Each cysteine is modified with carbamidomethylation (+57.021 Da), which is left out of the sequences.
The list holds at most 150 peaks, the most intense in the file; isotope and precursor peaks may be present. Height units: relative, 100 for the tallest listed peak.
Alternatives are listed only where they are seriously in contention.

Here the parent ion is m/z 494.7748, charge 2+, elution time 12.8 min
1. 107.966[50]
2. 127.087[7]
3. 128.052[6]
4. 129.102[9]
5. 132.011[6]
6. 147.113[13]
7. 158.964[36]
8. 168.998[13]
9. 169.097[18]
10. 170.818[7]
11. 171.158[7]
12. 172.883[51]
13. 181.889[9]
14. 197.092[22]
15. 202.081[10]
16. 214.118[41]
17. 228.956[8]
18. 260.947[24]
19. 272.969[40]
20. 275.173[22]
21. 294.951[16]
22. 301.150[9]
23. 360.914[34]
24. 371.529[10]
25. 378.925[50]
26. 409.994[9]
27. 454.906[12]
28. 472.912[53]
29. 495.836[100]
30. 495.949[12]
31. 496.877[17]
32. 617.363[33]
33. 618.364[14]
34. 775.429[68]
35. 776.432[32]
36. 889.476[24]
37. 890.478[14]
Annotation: 129.102: y1-H2O | 147.113: y1 | 197.092: b2-NH3 | 214.118: b2 | 275.173: y2 | 301.150: b3 | 617.363: y5 | 618.364: y5 M+1 | 775.429: y7 | 776.432: y7 M+1 | 889.476: y8 | 890.478: y8 M+1
Best match: VNSATQLQK 0.99
PTMs: none
Molecular formula: C41H73N13O15
Precursor mass error: +0.1 ppm
Intensity explained: 33%
Cleavages seen: 6 of 8
Protein: Treslin N-terminal domain-containing protein (XELAEV_18018359mg, A0A974DE32)
Location: 1018-1026
Species: Xenopus laevis

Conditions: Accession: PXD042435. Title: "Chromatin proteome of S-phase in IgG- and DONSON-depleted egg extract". Derived from Xenopus laevis. Recorded for this sample: material: egg extract replicating chromatin; fraction: band 03. Proteolysis was carried out with trypsin. Measurements were performed with Orbitrap Fusion Lumos as the instrument.